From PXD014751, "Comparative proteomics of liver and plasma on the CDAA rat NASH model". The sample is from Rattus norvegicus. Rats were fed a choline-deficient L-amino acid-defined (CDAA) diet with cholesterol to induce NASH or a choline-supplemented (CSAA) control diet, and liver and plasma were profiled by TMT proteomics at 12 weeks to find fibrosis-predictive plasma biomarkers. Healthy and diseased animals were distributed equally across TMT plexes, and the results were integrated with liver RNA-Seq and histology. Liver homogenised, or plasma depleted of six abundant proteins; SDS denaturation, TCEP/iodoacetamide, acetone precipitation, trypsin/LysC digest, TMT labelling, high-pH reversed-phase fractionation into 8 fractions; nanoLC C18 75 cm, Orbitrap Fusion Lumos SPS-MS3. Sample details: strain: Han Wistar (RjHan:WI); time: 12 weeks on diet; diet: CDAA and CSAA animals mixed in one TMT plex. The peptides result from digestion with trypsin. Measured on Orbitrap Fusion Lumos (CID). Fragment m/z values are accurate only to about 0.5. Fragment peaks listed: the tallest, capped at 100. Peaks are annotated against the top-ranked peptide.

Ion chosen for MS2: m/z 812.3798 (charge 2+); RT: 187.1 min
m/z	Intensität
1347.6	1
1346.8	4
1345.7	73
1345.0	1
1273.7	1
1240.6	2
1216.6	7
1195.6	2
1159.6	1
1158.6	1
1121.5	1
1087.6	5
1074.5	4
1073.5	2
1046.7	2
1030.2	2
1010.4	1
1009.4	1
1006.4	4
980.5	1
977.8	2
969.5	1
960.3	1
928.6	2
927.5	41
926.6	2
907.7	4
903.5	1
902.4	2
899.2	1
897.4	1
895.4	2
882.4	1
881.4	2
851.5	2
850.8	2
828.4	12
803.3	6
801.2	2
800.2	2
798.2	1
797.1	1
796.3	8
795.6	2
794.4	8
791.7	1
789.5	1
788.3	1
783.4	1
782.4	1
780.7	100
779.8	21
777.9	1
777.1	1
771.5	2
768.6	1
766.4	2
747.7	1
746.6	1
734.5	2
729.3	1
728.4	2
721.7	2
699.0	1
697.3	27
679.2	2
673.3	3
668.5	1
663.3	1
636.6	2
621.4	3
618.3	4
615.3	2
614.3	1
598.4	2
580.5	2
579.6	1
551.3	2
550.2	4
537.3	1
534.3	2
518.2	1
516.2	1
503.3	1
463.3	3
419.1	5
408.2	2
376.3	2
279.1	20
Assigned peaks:
m/z 279.1: y2
m/z 618.3: b3
m/z 697.3: b4-H2O
m/z 796.3: y6
m/z 797.1: y6 iso1
m/z 803.3: precursor-H2O++
m/z 828.4: b5
m/z 927.5: b6
m/z 928.6: b6 iso1
m/z 1006.4: y8
m/z 1087.6: b7
m/z 1345.7: b9
m/z 1346.8: b9 iso1
Top hit: (+229.16)-C(+57.02)IDPIVC(+57.02)EEPY (confidence 0.99)
PTMs: a TMT 6/10/11-plex tag on the N-terminus, carbamidomethylation on C1 and carbamidomethylation on C7
Molecular formula: C68[13C]4H111N14[15N]O23S2
Calculated monoisotopic mass: 1622.7523 Da
Mass error: -4.5 ppm
Explained intensity: 44%
Cleavages seen: 5 of 10
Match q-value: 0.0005
Source protein: Fibulin-5 (Fbln5, Q9WVH8)
Position in protein: 314-324
Neutral mass: 1622.745 Da